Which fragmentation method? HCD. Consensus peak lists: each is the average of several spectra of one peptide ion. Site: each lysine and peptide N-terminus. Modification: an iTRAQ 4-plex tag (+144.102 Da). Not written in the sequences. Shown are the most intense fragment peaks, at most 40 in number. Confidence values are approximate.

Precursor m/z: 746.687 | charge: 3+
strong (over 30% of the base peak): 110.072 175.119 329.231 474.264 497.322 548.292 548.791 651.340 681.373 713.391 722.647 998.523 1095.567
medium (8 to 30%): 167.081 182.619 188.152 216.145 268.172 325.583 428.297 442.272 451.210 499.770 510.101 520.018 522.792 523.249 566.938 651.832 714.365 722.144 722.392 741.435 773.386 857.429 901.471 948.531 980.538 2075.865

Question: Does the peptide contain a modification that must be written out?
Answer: Yes, specifically phosphorylation on S4 and phosphorylation on S8.

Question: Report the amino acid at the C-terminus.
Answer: Arginine, R.

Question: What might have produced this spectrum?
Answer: AIVS(+79.97)PFHS(+79.97)PPSTPSSPGIR (0.99)

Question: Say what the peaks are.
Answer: 110.072 -> imm(H); 175.119 -> y1; 188.152 -> a1; 216.145 -> b1; 329.231 -> b2; 428.297 -> b3; 442.272 -> y4; 497.322 -> b4-98; 499.770 -> y10^2+; 523.249 -> b8-98^2+; 548.292 -> y11^2+; 548.791 -> y11^2+ 13C; 651.340 -> y13-98^2+; 651.832 -> y13-98^2+ 13C; 713.391 -> y7; 741.435 -> b6-98; 773.386 -> y15-98^2+; 901.471 -> y9; 998.523 -> y10; 1095.567 -> y11

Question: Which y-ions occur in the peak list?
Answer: y1, y4, y7, y9, y10 and y11.

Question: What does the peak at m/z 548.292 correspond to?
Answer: m/z 548.292, ion y11^2+, the last 11 residues (PPSTPSSPGIR), charge 2+.

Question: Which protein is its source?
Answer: CapZ-interacting protein (Rcsd1, Q3UZA1), residues 113 to 131.